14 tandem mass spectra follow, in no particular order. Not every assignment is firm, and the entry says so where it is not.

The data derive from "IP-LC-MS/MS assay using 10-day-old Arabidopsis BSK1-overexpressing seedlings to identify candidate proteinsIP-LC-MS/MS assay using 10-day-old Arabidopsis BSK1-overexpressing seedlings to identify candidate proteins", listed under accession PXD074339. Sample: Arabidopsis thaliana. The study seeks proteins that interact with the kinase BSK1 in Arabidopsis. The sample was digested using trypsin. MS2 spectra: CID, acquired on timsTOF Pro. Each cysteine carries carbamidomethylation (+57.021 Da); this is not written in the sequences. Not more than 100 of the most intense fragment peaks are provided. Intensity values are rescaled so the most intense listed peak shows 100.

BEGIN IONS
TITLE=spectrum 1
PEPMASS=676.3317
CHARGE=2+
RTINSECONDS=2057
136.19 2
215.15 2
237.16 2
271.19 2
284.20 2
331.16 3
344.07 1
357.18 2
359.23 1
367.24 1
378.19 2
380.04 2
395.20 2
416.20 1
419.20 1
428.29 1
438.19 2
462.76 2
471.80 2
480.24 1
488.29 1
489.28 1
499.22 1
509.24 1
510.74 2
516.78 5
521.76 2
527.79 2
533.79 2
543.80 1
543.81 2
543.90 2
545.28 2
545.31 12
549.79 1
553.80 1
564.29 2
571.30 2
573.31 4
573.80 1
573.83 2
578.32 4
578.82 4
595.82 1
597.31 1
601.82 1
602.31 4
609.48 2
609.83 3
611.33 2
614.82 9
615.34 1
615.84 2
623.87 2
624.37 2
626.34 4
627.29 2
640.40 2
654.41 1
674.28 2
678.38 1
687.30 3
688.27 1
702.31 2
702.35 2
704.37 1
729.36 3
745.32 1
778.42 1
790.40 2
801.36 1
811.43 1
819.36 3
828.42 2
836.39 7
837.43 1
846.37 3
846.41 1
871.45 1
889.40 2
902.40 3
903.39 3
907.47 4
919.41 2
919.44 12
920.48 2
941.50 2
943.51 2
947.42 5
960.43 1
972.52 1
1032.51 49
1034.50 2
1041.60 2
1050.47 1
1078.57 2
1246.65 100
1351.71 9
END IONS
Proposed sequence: unassigned

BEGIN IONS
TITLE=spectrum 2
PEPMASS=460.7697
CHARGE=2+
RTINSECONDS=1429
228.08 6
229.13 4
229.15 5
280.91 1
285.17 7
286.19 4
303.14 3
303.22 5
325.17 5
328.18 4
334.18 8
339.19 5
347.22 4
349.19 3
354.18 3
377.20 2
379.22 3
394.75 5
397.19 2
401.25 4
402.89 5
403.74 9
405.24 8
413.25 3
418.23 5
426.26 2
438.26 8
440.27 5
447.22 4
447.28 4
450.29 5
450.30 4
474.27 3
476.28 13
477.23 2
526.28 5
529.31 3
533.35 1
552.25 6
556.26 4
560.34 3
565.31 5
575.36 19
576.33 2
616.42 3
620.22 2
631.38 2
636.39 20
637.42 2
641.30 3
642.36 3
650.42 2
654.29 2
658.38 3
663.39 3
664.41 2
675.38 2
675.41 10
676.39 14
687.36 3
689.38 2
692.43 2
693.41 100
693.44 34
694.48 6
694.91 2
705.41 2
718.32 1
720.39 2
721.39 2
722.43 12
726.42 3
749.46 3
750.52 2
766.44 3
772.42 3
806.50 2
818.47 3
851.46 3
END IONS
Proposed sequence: unidentified

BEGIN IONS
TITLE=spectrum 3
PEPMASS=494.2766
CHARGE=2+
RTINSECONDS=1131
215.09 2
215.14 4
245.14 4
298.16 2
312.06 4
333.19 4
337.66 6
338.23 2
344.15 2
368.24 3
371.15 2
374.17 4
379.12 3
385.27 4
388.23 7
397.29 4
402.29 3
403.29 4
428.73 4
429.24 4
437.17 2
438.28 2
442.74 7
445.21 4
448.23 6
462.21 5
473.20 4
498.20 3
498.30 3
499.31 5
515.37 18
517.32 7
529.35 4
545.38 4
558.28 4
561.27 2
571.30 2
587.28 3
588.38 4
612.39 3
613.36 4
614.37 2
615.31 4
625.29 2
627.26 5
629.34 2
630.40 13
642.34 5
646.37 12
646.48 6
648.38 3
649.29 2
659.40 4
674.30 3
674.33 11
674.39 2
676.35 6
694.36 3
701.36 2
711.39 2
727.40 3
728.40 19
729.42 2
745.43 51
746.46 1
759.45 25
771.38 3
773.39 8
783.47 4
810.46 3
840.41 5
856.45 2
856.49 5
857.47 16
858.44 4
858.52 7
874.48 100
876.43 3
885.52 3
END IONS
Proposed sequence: IEDDLKVR
Match confidence: very likely
Formula: C42H74N12O15
Explained intensity: 41%
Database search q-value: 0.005
Fragment annotation: 402.29 y3, 515.37 y4, 630.40 y5, 745.43 y6, 874.48 y7, 728.40 y6-NH3, 428.73 y7-H2O++, 215.14 a2, 344.15 int(DDL)

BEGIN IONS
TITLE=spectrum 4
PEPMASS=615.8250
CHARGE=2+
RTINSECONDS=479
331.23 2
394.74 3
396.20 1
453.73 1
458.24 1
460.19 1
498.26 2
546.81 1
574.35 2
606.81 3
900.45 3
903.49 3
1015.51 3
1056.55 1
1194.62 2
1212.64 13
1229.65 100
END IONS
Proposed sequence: VVEDVDKDRR
Match confidence: toss-up
Fragment annotation: 331.23 y2, 574.35 y4, 900.45 b8, 1056.55 b9, 606.81 parent-H2O++

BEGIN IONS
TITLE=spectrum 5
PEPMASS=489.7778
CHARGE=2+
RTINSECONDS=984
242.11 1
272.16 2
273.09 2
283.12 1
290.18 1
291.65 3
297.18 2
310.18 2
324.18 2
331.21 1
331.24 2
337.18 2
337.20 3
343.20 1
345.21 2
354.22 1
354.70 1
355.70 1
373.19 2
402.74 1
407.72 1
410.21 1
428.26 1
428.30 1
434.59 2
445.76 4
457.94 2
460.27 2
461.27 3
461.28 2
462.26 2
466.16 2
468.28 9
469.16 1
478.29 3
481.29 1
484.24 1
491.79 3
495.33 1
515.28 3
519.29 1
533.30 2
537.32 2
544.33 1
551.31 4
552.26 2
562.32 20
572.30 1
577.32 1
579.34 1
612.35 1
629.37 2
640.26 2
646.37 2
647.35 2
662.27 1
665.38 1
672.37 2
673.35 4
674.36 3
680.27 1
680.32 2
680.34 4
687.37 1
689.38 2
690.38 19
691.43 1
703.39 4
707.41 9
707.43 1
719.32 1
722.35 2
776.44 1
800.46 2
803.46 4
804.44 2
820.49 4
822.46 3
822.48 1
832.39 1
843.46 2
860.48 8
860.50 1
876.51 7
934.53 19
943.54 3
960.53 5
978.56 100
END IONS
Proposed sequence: TGLQTFRR
Match confidence: toss-up
Other contenders: TGIQTFRR (toss-up)
I/L variants: identical fragment masses.
Fragment annotation for the first candidate: 478.29 y3, 579.34 y4, 707.41 y5, 820.49 y6, 272.16 b3, 804.44 b7, 461.27 y3-NH3, 562.32 y4-NH3, 689.38 y5-H2O, 690.38 y5-NH3, 803.46 y6-NH3, 860.48 y7-NH3, 484.24 b5-NH3, 978.56 parent, 343.20 int(LQT)

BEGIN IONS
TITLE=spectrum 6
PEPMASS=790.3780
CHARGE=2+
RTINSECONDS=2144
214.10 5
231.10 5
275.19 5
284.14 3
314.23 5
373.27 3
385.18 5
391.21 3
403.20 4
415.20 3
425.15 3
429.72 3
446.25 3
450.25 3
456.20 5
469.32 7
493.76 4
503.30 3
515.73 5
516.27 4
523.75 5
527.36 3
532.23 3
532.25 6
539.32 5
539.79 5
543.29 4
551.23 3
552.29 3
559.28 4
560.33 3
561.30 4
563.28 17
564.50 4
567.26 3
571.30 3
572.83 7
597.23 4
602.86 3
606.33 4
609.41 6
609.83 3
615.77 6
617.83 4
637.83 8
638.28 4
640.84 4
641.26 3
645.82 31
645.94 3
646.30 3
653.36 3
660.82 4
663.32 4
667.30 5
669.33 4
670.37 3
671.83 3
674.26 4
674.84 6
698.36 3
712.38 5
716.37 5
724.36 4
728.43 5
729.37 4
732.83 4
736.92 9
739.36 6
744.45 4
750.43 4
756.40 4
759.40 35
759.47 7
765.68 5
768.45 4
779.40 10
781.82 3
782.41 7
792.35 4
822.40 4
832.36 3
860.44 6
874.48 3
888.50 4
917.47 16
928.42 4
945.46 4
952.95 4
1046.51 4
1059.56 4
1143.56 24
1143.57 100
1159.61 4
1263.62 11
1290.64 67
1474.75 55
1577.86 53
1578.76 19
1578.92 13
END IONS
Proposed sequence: unassigned

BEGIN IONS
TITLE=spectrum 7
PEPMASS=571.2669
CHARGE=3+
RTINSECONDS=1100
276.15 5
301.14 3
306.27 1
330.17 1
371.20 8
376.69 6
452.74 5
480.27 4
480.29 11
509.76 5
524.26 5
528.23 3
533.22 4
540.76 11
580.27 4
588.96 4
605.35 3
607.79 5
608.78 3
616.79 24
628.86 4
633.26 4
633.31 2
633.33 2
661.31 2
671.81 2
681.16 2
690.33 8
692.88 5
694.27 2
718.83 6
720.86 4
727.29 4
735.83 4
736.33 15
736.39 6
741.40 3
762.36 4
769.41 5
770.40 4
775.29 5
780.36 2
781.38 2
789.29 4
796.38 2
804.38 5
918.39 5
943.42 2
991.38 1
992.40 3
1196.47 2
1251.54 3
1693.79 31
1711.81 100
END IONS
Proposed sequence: not identified

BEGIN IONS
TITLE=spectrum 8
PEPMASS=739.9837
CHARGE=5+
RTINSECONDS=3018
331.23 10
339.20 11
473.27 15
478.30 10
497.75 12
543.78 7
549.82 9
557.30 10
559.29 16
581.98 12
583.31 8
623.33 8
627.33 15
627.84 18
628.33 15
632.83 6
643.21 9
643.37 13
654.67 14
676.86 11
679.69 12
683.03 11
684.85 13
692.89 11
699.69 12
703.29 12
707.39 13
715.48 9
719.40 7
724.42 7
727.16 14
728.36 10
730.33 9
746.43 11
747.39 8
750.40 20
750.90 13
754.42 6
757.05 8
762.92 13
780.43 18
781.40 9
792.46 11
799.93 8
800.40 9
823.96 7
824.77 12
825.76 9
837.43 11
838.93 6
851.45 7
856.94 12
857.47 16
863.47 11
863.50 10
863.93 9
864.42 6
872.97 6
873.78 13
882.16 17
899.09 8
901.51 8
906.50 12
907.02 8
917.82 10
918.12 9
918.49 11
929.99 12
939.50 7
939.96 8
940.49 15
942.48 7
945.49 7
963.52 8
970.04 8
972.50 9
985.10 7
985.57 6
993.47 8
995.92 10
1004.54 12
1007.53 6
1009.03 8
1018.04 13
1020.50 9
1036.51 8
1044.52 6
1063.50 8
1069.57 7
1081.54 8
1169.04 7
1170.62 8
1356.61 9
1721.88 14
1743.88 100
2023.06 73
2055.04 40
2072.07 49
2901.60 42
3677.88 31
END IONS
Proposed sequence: NRDLHVPIPAVAEM(ox)NPNVNVFVPPRDGFSGPAPR
Match confidence: very likely
Formula: C164H255N49O47S
Explained intensity: 15%
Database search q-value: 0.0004
Fragment annotation: 627.33 y12++, 676.86 y13++, 750.40 y14++, 799.93 y15++, 856.94 y16++, 906.50 y17++, 963.52 y18++, 2023.06 y19, 917.82 y26+++, 473.27 b8++, 837.43 b15++

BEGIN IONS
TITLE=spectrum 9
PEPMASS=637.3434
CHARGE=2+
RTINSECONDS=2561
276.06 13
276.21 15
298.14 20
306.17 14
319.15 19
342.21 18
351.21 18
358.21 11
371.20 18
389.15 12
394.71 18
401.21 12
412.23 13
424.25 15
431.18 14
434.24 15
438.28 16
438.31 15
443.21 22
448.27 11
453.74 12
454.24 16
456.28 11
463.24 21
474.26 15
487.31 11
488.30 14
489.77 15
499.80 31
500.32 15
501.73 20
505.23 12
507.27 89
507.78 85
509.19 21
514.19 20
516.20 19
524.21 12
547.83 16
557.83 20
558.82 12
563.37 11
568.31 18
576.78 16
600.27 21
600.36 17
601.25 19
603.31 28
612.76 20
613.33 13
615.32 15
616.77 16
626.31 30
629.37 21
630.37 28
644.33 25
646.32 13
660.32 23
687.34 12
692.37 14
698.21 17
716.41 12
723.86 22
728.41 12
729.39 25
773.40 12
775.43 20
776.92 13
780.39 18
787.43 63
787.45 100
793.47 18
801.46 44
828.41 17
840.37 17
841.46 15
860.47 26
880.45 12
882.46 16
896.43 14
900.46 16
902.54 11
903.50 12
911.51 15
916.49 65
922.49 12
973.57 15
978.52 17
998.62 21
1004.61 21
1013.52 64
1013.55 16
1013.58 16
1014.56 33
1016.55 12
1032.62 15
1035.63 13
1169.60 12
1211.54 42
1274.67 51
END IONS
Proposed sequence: no peptide assigned

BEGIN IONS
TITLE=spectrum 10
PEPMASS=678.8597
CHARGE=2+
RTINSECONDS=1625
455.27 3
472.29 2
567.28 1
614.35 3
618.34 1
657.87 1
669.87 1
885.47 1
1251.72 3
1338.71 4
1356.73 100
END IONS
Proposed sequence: ERVEELEPSIR
Match confidence: toss-up
Fragment annotation: 472.29 y4, 614.35 y10++, 455.27 y4-NH3, 669.87 parent-H2O++

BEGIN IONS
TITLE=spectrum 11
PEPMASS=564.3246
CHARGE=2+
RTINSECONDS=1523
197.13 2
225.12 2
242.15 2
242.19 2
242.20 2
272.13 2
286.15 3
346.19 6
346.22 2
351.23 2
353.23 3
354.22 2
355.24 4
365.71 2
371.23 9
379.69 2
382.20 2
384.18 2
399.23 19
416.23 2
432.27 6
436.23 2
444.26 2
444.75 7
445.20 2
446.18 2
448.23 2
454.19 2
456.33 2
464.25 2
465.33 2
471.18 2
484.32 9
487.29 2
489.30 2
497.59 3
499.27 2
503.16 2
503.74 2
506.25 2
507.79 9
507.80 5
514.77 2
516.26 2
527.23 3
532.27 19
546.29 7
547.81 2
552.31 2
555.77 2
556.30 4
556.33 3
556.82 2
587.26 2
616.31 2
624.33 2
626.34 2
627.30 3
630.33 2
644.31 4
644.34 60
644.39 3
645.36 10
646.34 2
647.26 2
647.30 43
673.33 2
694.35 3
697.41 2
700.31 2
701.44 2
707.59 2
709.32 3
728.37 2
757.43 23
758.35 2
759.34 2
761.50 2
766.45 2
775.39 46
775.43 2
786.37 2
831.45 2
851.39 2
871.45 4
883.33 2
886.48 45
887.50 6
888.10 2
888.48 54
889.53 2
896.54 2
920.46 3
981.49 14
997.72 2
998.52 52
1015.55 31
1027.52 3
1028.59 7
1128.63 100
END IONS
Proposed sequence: LKELPDSIGR
Match confidence: toss-up
Fragment annotation: 432.27 y4, 644.34 y6, 757.43 y7, 886.48 y8, 507.79 y9++, 242.19 b2, 371.23 b3, 484.32 b4, 626.34 y6-H2O, 499.27 y9-NH3++

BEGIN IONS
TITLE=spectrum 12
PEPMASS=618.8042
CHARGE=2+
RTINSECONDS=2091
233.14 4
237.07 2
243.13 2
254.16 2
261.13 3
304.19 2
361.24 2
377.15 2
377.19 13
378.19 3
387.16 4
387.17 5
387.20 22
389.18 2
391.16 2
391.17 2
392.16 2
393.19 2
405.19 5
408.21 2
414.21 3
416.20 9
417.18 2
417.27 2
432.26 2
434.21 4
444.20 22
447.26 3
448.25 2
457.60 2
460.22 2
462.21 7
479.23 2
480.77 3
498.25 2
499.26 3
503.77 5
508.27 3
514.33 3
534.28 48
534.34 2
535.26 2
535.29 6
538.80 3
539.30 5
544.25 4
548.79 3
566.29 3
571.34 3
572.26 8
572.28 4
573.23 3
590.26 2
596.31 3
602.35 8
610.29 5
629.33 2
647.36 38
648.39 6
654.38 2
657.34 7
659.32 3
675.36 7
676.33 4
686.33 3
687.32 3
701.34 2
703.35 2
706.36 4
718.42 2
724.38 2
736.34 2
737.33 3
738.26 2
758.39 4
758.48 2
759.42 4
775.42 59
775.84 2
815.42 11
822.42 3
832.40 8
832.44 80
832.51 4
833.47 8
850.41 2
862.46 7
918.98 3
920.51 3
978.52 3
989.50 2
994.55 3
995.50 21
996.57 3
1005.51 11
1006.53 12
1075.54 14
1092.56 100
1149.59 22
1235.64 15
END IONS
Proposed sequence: unassigned

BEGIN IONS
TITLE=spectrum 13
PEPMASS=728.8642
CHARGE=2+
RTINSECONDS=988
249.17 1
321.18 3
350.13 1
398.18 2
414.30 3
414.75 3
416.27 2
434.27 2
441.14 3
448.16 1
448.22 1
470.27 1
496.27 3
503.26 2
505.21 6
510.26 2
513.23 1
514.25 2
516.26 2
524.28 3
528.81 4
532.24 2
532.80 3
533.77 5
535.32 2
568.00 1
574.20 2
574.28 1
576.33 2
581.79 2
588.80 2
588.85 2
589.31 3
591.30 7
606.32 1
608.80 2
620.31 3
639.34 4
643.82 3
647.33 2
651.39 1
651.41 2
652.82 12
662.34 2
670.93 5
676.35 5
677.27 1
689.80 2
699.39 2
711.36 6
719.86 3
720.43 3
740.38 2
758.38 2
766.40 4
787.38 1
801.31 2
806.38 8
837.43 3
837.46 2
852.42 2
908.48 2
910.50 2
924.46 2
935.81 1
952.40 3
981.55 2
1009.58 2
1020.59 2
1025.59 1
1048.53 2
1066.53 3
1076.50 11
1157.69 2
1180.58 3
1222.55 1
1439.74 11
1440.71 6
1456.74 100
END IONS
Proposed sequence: YLNGTAADKNYAR
Match confidence: likely
Fragment annotation: 837.43 y7, 1066.53 y10, 533.77 y10++, 1180.58 y11, 647.33 y12++, 448.22 b4, 620.31 b6, 806.38 b8, 1048.53 y10-H2O, 581.79 y11-H2O++, 532.24 b5-NH3, 719.86 parent-H2O++

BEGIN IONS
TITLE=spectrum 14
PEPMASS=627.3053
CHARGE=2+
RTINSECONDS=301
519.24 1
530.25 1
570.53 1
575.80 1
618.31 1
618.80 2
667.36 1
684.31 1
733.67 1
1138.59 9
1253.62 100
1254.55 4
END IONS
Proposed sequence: DNGSRGPPPGSGR
Match confidence: toss-up
Fragment annotation: 667.36 y7, 1138.59 y12, 684.31 b7, 618.31 parent-H2O++